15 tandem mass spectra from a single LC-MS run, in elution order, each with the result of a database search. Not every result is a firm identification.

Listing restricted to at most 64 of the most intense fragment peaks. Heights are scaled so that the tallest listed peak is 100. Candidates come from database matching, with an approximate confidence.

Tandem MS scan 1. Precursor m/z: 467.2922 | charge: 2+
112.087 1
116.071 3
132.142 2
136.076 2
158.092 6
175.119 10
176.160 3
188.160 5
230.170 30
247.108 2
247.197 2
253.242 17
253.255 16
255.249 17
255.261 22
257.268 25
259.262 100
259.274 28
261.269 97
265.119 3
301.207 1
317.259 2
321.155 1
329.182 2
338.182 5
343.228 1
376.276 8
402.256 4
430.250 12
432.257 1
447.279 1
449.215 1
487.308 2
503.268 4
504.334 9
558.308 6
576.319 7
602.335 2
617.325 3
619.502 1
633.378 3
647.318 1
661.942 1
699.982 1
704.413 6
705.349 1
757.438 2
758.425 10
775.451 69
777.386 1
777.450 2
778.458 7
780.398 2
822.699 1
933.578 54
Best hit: unidentified

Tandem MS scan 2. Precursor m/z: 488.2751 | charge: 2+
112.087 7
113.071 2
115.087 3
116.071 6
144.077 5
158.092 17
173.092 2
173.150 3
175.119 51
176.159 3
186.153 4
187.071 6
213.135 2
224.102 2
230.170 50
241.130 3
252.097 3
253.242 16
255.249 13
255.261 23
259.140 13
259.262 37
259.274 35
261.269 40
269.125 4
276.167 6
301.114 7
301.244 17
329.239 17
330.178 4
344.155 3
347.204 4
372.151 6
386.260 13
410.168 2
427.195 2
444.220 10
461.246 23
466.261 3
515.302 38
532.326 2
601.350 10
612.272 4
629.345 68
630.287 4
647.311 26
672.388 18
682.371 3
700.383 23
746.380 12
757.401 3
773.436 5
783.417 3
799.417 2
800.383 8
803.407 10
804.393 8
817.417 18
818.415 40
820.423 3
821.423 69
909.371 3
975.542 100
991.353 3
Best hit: [TMT6plex]-VADNATR 0.25; else [TMT6plex]-VANDATR 0.10; else something else 0.65
The order of two neighbouring residues is in doubt.
Fragment ions (best match):
* 175.12 = y1
* 276.17 = y2
* 347.20 = y3
* 461.25 = y4
* 647.31 = y6
* 329.24 = b1
* 515.30 = b3
* 629.35 = b4
* 700.38 = b5
* 158.09 = y1-NH3
* 259.14 = y2-NH3
* 330.18 = y3-NH3
* 444.22 = y4-NH3
* 630.29 = y6-NH3
* 682.37 = b5-H2O
* 783.42 = b6-H2O
* 301.24 = a1
* 601.35 = a4
* 672.39 = a5
* 975.54 = precursor
* 301.11 = internal-ADN
* 372.15 = internal-ADNA
* 112.09 = imm R-NH3
* 230.17 = tag ion

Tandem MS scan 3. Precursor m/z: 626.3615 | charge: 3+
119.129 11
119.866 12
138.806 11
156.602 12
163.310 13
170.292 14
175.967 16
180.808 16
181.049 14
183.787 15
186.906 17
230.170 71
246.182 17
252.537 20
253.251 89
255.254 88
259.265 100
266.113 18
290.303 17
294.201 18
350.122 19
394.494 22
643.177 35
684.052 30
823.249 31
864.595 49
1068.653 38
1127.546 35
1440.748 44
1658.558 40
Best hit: no peptide assigned

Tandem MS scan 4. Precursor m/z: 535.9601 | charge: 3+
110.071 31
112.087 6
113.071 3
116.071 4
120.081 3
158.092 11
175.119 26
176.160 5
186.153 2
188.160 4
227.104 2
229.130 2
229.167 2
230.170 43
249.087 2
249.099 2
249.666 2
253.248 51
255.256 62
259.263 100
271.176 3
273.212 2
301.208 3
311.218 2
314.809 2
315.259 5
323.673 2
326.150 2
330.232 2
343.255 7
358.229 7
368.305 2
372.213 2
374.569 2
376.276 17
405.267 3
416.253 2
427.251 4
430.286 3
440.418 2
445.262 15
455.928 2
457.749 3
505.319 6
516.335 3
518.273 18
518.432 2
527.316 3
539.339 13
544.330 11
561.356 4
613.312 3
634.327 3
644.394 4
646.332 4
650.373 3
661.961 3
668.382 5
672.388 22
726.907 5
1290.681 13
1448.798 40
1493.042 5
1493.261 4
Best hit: [TMT6plex]-QSVQHEEYK[TMT6plex] 0.95
Fragment ions:
* 376.28 = y1
* 539.34 = y2
* 668.38 = y3
* 358.23 = b1
* 445.26 = b2
* 544.33 = b3
* 672.39 = b4
* 650.37 = y3-H2O
* 427.25 = b2-H2O
* 330.23 = a1
* 516.34 = a3
* 644.39 = a4
* 110.07 = imm H
* 230.17 = tag ion

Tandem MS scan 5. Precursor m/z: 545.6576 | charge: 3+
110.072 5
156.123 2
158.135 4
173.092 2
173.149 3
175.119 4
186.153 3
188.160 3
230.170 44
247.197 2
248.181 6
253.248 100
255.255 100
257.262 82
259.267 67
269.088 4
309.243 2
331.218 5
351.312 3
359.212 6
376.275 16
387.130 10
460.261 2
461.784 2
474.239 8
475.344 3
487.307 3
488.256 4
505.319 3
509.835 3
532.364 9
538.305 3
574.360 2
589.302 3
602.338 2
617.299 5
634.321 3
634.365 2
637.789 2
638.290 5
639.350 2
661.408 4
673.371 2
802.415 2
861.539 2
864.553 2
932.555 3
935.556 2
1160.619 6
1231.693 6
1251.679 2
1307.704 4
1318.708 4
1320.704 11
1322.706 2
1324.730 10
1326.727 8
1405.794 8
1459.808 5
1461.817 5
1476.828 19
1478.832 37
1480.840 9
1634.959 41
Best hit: [TMT6plex]-EEEK[TMT6plex]EGVK[TMT6plex] 0.90
Fragment ions:
* 376.28 = y1
* 475.34 = y2
* 532.36 = y3
* 661.41 = y4
* 509.84 = y5(2+)
* 574.36 = y6(2+)
* 359.21 = b1
* 488.26 = b2
* 617.30 = b3
* 1160.62 = b6
* 331.22 = a1
* 460.26 = a2
* 589.30 = a3
* 1634.96 = precursor
* 230.17 = tag ion

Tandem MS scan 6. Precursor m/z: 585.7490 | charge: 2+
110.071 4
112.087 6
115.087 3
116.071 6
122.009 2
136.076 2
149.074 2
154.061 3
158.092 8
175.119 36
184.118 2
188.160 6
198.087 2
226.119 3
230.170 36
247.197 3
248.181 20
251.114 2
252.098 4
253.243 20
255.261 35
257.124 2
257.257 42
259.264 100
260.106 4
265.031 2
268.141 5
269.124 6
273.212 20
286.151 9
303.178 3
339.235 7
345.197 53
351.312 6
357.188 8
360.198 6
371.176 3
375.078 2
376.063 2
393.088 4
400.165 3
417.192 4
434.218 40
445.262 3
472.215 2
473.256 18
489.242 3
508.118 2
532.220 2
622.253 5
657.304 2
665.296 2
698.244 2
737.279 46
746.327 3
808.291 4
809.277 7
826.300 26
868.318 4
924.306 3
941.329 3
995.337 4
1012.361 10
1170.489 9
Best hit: [+229.1629]-DQC[+45.9877]DMQR 0.90
Fragment ions:
* 175.12 = y1
* 303.18 = y2
* 434.22 = y3
* 698.24 = y5
* 826.30 = y6
* 345.20 = b1
* 473.26 = b2
* 622.25 = b3
* 737.28 = b4
* 868.32 = b5
* 158.09 = y1-NH3
* 286.15 = y2-NH3
* 417.19 = y3-NH3
* 532.22 = y4-NH3
* 808.29 = y6-H2O
* 809.28 = y6-NH3
* 445.26 = a2
* 1170.49 = precursor
* 393.09 = internal-QC[+45.9877]D
* 112.09 = imm R-NH3
* 230.17 = tag ion

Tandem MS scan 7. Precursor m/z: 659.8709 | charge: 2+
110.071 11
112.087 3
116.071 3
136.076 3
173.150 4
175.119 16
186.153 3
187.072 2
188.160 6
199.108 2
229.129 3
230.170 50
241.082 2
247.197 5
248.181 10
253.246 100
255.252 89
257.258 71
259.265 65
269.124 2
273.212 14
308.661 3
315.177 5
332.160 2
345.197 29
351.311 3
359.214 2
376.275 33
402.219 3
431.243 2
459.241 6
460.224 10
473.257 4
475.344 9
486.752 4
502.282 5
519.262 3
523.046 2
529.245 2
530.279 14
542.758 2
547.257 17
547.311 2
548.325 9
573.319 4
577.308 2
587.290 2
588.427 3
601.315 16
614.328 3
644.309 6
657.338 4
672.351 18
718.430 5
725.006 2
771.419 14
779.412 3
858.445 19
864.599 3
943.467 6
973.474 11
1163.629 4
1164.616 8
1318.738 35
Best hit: [TMT6plex]-DGGAAAVGDK[TMT6plex] 0.90
Fragment ions:
* 376.28 = y1
* 548.33 = y3
* 718.43 = y5
* 345.20 = b1
* 402.22 = b2
* 459.24 = b3
* 530.28 = b4
* 601.32 = b5
* 672.35 = b6
* 771.42 = b7
* 943.47 = b9
* 431.24 = a3
* 502.28 = a4
* 573.32 = a5
* 1318.74 = precursor
* 230.17 = tag ion

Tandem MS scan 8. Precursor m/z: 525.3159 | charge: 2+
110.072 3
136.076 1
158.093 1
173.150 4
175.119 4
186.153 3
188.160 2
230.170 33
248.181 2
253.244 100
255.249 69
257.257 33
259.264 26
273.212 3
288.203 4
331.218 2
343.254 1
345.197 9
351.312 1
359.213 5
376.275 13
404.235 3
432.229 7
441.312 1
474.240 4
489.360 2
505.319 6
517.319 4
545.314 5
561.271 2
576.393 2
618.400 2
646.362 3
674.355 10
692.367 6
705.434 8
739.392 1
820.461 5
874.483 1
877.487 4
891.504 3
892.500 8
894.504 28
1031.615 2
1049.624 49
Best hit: not identified

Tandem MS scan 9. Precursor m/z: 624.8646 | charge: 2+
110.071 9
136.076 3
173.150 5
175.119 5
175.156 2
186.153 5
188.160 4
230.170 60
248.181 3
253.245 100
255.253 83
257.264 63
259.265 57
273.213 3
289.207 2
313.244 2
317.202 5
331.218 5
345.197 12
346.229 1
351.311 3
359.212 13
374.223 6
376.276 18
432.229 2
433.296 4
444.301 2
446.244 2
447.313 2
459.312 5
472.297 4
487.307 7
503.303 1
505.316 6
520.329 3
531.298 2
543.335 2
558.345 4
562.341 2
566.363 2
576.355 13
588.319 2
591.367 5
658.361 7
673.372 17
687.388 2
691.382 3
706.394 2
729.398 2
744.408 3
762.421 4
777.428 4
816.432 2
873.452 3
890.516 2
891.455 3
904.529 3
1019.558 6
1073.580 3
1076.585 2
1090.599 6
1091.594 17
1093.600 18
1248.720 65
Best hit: [TMT6plex]-EIADASGK[TMT6plex] 0.60; else [TMT6plex]-SGLADAEK[TMT6plex] 0.25
More than one peptide fits the precursor and some of the fragments.
Fragment ions (best match):
* 376.28 = y1
* 433.30 = y2
* 520.33 = y3
* 591.37 = y4
* 706.39 = y5
* 777.43 = y6
* 890.52 = y7
* 359.21 = b1
* 472.30 = b2
* 543.34 = b3
* 658.36 = b4
* 729.40 = b5
* 816.43 = b6
* 873.45 = b7
* 503.30 = y3-NH3
* 331.22 = a1
* 444.30 = a2
* 1248.72 = precursor
* 230.17 = tag ion

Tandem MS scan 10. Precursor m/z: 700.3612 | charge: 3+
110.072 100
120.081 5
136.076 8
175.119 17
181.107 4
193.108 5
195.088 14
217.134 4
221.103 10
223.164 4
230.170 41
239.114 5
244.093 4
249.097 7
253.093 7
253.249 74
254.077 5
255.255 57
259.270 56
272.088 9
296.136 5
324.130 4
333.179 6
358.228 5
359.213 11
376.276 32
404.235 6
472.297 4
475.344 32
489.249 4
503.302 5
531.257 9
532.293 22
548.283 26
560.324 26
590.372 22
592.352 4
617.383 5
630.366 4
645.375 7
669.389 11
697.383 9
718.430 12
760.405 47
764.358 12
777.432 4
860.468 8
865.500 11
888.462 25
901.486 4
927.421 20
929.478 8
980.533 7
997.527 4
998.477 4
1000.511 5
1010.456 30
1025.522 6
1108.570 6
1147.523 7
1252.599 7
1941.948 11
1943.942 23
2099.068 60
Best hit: not identified

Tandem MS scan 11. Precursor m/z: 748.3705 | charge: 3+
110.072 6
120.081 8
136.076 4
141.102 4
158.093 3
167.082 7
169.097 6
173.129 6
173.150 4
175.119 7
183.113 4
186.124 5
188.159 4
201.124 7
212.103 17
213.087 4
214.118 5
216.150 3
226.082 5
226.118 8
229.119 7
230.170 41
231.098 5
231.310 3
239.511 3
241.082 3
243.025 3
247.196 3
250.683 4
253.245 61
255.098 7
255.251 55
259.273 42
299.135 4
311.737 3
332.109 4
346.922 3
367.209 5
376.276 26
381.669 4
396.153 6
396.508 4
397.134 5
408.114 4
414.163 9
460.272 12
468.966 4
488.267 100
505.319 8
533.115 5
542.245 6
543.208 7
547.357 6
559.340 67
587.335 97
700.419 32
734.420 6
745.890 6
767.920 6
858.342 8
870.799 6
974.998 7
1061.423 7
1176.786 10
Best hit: not identified

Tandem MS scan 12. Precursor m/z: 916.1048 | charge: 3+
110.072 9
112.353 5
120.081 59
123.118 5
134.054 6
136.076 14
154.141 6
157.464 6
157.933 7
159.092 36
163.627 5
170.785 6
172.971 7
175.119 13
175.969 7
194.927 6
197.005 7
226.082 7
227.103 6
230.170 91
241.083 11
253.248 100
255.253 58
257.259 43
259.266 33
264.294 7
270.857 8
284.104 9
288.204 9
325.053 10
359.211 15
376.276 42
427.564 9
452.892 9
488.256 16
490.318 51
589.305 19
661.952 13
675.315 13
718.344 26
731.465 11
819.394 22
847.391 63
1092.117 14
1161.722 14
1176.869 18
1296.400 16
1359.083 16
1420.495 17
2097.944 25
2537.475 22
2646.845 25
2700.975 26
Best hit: [TMT6plex]-EETEEFNFSEEDWNQLNK[TMT6plex] 0.90
Fragment ions:
* 376.28 = y1
* 490.32 = y2
* 731.47 = y4
* 359.21 = b1
* 488.26 = b2
* 589.31 = b3
* 718.34 = b4
* 847.39 = b5
* 819.39 = a5
* 120.08 = imm F
* 159.09 = imm W
* 230.17 = tag ion

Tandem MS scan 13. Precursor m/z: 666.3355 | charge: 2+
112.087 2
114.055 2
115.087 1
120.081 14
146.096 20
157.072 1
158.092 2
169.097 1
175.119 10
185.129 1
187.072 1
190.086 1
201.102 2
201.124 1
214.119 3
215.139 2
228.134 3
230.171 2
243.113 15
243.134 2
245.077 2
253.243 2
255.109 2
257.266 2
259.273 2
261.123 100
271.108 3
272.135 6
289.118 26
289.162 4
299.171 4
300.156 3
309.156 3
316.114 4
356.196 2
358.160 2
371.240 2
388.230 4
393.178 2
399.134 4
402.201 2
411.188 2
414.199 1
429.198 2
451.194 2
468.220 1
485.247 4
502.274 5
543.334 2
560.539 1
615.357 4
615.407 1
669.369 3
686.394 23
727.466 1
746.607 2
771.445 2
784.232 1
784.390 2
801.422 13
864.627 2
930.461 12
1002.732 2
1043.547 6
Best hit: none found

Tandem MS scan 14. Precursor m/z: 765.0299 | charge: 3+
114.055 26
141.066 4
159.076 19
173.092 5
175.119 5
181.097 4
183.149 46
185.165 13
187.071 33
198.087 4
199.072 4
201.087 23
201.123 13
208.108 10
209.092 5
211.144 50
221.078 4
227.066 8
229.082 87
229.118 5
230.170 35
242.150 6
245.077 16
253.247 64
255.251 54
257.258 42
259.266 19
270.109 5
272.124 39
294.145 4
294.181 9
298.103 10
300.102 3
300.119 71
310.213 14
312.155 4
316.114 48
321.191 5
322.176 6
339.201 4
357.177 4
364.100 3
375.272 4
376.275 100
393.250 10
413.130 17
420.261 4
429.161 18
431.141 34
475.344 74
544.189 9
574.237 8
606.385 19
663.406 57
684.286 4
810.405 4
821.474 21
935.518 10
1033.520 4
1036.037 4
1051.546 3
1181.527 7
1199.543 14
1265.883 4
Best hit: [+42.0106]-ADAEDIQPLVC[+45.9877]DNGTGMVK[+229.1629] 0.90
Fragment ions:
* 376.28 = y1
* 475.34 = y2
* 606.39 = y3
* 663.41 = y4
* 821.47 = y6
* 935.52 = y7
* 1199.54 = y9
* 114.06 = b1
* 229.08 = b2
* 300.12 = b3
* 429.16 = b4
* 544.19 = b5
* 1033.52 = y8-NH3
* 1181.53 = y9-H2O
* 201.09 = a2
* 272.12 = a3
* 141.07 = internal-GT-H2O
* 159.08 = internal-GT
* 183.15 = internal-PL-CO
* 187.07 = internal-DA
* 201.12 = internal-DI-CO
* 211.14 = internal-PL
* 227.07 = internal-ED-H2O
* 229.12 = internal-DI
* 242.15 = internal-IQ
* 245.08 = internal-ED
* 298.10 = internal-DAE-H2O
* 310.21 = internal-PLV
* 316.11 = internal-DAE
* 339.20 = internal-IQP
* 357.18 = internal-DIQ
* 364.10 = internal-VC[+45.9877]D
* 431.14 = internal-DAED
* 574.24 = internal-PLVC[+45.9877]D
* 230.17 = tag ion

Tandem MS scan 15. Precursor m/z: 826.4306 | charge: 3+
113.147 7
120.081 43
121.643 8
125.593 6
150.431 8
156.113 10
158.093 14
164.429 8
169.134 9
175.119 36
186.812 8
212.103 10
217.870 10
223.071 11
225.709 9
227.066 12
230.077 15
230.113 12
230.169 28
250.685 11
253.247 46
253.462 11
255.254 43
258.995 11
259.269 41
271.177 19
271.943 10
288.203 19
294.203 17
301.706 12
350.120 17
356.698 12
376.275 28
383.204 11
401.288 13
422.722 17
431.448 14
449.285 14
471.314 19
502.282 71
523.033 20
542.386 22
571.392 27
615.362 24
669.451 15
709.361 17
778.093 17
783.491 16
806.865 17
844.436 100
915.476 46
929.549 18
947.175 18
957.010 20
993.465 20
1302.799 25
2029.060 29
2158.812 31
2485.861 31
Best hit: [TMT6plex]-SGQLNDALEDEFTQEVAILR 0.90
Fragment ions:
* 175.12 = y1
* 288.20 = y2
* 401.29 = y3
* 571.39 = y5
* 929.55 = y8
* 502.28 = b3
* 615.36 = b4
* 844.44 = b6
* 915.48 = b7
* 158.09 = y1-NH3
* 271.18 = y2-NH3
* 120.08 = imm F
* 230.17 = tag ion

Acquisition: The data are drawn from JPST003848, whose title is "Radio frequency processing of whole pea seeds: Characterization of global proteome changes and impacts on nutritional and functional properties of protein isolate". The sample originates from Lathyrus oleraceus subsp. oleraceus. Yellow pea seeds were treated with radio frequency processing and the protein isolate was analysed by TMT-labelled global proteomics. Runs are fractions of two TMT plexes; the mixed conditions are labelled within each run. Conditions of this sample: material: seed protein isolate. Digest: trypsin. The instrument used was Q Exactive.